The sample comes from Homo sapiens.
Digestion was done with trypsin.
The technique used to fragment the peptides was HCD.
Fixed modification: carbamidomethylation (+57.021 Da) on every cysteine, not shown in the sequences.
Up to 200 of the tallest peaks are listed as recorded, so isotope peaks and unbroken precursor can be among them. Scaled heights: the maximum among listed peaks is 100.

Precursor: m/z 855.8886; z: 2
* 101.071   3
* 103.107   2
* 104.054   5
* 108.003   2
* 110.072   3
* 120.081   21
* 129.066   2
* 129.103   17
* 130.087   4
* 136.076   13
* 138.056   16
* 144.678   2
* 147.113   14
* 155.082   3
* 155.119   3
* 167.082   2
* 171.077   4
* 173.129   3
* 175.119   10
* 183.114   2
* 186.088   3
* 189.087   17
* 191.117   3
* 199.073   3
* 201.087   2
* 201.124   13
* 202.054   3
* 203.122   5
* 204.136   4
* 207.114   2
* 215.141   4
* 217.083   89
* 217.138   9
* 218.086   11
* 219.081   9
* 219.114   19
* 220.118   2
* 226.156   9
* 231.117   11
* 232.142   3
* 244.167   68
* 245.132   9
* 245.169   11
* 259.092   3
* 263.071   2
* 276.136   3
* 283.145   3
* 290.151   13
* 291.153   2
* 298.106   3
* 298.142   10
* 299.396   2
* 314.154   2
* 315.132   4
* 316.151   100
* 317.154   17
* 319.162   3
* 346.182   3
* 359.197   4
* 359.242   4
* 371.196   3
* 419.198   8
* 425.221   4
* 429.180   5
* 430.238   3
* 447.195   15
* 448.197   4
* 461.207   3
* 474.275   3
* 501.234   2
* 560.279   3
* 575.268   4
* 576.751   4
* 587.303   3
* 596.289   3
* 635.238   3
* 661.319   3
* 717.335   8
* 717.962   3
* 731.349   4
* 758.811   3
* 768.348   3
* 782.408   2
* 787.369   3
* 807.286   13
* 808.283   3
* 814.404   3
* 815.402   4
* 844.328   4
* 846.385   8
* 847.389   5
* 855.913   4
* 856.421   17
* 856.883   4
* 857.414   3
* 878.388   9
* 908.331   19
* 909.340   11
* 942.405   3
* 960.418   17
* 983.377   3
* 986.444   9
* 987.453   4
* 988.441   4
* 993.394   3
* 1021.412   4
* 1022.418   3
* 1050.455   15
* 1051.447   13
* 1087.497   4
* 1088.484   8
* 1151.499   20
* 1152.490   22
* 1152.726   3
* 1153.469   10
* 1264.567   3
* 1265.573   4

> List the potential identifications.
SEVMLTGDM[Oxidation]GSLDDPK (0.99)

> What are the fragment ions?
b3 316.151
b2 217.083
y2 244.167
y11 1151.499
a2 189.087
y1-H2O 129.103
b3 isotope 317.154
y10 1050.455
b4 447.195
y1 147.113
internal SL 201.124
internal VM 231.117
y2 isotope 245.169
b2 isotope 218.086
b3-H2O 298.142
internal ML-CO 217.138
y8 878.388
y10-CH4SO 986.444
y2-H2O 226.156
internal ML 245.132
a4 419.198
internal VM-CO 203.122
b4-H2O 429.180
Imm-M 104.054
y12 isotope 1265.573
internal LT 215.141
y1-NH3 130.087
y10-CH4SO isotope 987.453
b4 isotope 448.197
y3 359.197
y11-CH4SO 1087.497
y7 731.349
y12 1264.567
b5 560.279
internal MLT 346.182
internal SL-CO 173.129
b6 661.319
b2-H2O 199.073
y5 587.303
internal DM[Oxidation] 263.071
internal SL-H2O 183.114

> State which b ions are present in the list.
b2, b3, b4, b5 and b6.

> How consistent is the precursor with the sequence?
+8.1 ppm, based on a calculated m/z of 855.8817.

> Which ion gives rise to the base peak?
That's b3 at m/z 316.151, in other words the first 3 residues (SEV), charge 1+.